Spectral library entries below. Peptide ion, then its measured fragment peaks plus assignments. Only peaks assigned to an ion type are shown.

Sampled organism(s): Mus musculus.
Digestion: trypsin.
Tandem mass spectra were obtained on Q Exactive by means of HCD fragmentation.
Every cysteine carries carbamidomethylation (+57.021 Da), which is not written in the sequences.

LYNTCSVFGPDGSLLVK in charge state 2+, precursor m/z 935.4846
> 1479.753 0.313 y14;
> 1378.697 0.183 y13;
> 1218.675 0.387 y12;
> 1131.644 0.240 y11;
> 1032.571 1.000 y10;
> 885.504 0.997 y9;
> 828.487 0.411 y8;
> 616.406 0.318 y6;
> 277.154 0.173 b2;
> 249.160 0.397 a2;
> 246.182 0.311 y2;
> 216.098 0.137 internal-NT;
> 198.087 0.084 internal-NT-H2O;
> 147.113 0.213 y1;
> 136.076 0.245 immonium Y;
> 129.103 0.153 y1-H2O
Match probability: 99%

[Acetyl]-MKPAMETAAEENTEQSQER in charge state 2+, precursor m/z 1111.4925
> 1920.831 1.000 y17;
> 1823.770 0.228 y16;
> 1752.727 0.186 y15;
> 1621.694 0.518 y14;
> 1492.654 0.544 y13;
> 1391.603 0.534 y12;
> 1320.567 0.743 y11;
> 1249.534 0.553 y10;
> 1120.479 0.540 y9;
> 1102.485 0.263 b10;
> 1024.972 0.469 y18++;
> 991.443 0.268 y8;
> 973.438 0.140 b9;
> 960.922 0.722 y17++;
> 955.431 0.148 b9-H2O;
> 951.908 0.209 y17-H2O++;
> 877.399 0.221 y7;
> 730.322 0.157 b6;
> 647.315 0.184 y5;
> 601.281 0.220 b5;
> 519.250 0.279 y4;
> 470.242 0.180 b4;
> 432.220 0.116 y3;
> 429.180 0.247 internal-PAME;
> 428.232 0.139 internal-KPAM;
> 399.207 0.232 b3;
> 304.162 0.156 y2;
> 300.139 0.183 internal-PAM;
> 297.192 0.117 internal-KPA;
> 175.119 0.287 y1;
> 169.098 0.212 internal-PA
Match probability: 99%

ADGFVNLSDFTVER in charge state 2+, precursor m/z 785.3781
> 1179.601 0.335 y10;
> 1080.537 1.000 y9;
> 1062.533 0.122 y9-H2O;
> 966.490 0.399 y8;
> 853.408 0.699 y7;
> 766.371 0.145 y6;
> 651.346 0.172 y5;
> 587.251 0.149 b6-NH3;
> 490.231 0.086 b5;
> 391.163 0.250 b4;
> 363.167 0.395 a4;
> 320.124 0.082 internal-DGF;
> 304.164 0.195 y2;
> 244.093 0.268 b3;
> 229.119 0.060 internal-VE;
> 214.120 0.086 internal-VN;
> 205.098 0.071 internal-GF;
> 201.124 0.143 internal-LS;
> 187.072 0.109 b2;
> 177.103 0.177 internal-GF-CO;
> 175.120 0.242 y1;
> 173.129 0.156 internal-LS-CO;
> 120.081 0.710 immonium F
Match probability: 99%

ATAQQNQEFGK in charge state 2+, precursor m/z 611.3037
> 1049.491 0.255 y9;
> 961.441 0.234 y8-NH3;
> 850.403 0.474 y7;
> 833.381 0.260 y7-NH3;
> 722.345 0.416 y6;
> 480.238 0.199 y4;
> 351.201 0.439 y3;
> 226.119 0.936 b3-H2O;
> 204.135 0.614 y2;
> 173.093 0.678 b2;
> 155.082 0.931 b2-H2O;
> 147.113 1.000 y1;
> 145.097 0.719 a2;
> 130.087 0.406 y1-NH3;
> 129.102 0.984 y1-H2O;
> 102.055 0.396 immonium E;
> 101.071 0.571 immonium Q
Match probability: 99%

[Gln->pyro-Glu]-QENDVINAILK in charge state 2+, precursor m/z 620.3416
> 770.507 0.081 y7;
> 671.445 0.220 y6;
> 558.362 0.162 y5;
> 470.153 0.294 b4;
> 412.257 0.126 internal-INAI;
> 355.125 0.134 b3;
> 299.173 0.083 internal-INA;
> 260.198 0.104 y2;
> 147.113 0.212 y1;
> 130.087 0.174 y1-NH3;
> 129.103 0.460 y1-H2O;
> 102.055 0.141 immonium E;
> 101.071 0.070 immonium Q;
> 87.056 0.078 immonium N;
> 86.097 1.000 immonium L/I
Match probability: 99%